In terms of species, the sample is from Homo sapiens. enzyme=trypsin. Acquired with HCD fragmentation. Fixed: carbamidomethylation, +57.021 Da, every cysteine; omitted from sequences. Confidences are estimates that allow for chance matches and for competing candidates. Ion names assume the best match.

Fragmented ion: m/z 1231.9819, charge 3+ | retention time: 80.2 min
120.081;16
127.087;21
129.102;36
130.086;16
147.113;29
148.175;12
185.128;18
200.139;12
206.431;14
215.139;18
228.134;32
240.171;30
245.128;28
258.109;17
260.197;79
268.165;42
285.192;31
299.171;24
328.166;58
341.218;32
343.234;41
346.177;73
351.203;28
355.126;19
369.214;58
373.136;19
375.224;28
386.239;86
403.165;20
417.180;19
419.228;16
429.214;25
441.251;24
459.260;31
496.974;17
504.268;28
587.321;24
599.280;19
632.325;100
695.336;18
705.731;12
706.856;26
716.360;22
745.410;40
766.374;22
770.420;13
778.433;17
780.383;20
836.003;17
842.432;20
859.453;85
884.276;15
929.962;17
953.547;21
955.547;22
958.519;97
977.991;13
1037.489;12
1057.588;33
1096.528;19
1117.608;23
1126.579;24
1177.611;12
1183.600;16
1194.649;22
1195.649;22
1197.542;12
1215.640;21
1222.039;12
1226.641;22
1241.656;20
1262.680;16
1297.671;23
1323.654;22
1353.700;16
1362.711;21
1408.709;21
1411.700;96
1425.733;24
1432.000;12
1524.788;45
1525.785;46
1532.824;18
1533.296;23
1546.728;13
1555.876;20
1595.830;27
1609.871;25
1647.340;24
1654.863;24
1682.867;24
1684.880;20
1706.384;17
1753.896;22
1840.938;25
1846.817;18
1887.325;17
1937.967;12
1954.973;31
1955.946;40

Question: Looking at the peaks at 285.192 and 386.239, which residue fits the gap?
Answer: Delta = 101.047; match: threonine (T) (residue mass 101.048).

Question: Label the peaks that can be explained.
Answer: y1 147.113 | y2 260.197 | y3 375.224 | y4 504.268 | y6 632.325 | y7 745.410 | y8 859.453 | y9 958.519 | y10 1057.588 | y11 1194.649 | y13 1411.700 | y14 1524.788 | y15 1595.830 | y16 1682.867 | y17 1753.896 | y18 1840.938 | y19 1954.973 | y19 2+ 977.991 | y22 2+ 1126.579 | y23 2+ 1183.600 | y27 2+ 1425.733 | y31 2+ 1654.863 | b2 285.192 | b3 386.239 | b10 1215.640 | b13 2+ 778.433 | y1-H2O 129.102 | y1-NH3 130.086 | y8-NH3 842.432 | y11-NH3 1177.611 | y19-NH3 1937.967 | b2-NH3 268.165 | b3-NH3 369.214 | b14-NH3 1609.871 | b23-H2O 2+ 1241.656 | internal-LA 185.128 | internal-NL-CO 200.139 | internal-LT 215.139 | internal-NL 228.134 | internal-PF 245.128 | internal-QE 258.109 | internal-NLA 299.171 | internal-TPF-H2O 328.166 | internal-LNL 341.218 | internal-TPF 346.177 | internal-GAED 373.136 | internal-LTPF 459.260 | internal-PFTIQ 587.321 | internal-PFTIQE 716.360 | immonium F 120.081 | y11 iso1 1195.649 | y14 iso1 1525.785

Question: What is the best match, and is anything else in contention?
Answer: (+43.01)-KLTPFTIQENLNLALNSASAIGCHVVNIGAEDLK - 99%

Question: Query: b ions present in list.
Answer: b2, b3, b10 and b13.

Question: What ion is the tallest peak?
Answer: The peak at m/z 632.325 is the ion y6, which here means the last 6 residues (GAEDLK), charge 1+.

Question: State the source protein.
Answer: Plastin-2 (LCP1, P13796), residues 184 to 217.

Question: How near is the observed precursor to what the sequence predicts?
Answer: Theoretical m/z 1231.9805; mass error +1.2 ppm.